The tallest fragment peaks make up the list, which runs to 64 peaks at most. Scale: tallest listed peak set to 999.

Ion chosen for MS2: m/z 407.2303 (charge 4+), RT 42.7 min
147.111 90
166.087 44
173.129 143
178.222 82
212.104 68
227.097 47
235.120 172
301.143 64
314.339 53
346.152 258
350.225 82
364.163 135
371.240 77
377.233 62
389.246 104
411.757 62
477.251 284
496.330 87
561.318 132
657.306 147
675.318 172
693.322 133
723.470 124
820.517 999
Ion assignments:
- 820.517: y7
- 477.251: b4
- 346.152: b3-H2O
- 235.120: b2
- 675.318: b6-H2O
- 364.163: b3
- 693.322: b6
- 561.318: int PNLHV
- 147.111: y1
- 496.330: y4
- 212.104: int PN
Interpretation: HPELESIPNLHVIK
Probability: 99%
PTMs: none
Theoretical neutral mass: 1624.8937 Da
Mass error: -1.0 ppm
Backbone bonds with an ion: 7 of 13
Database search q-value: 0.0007
Measured neutral mass: 1624.892 Da

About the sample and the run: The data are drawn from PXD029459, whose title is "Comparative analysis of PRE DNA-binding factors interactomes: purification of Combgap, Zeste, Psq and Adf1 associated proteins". This one is from Drosophila melanogaster. Affinity purification coupled to mass spectrometry was used to identify proteins associated with four Polycomb Response Element DNA-binding factors (Combgap, Psq, Zeste and Adf1) in Drosophila. Nuclear extracts from S2 cells were immunoprecipitated with polyclonal antibodies against each factor or with non-immune rabbit IgG as a control, each in triplicate. The peptides come from proteins digested with trypsin. Acquired on Orbitrap Fusion Lumos.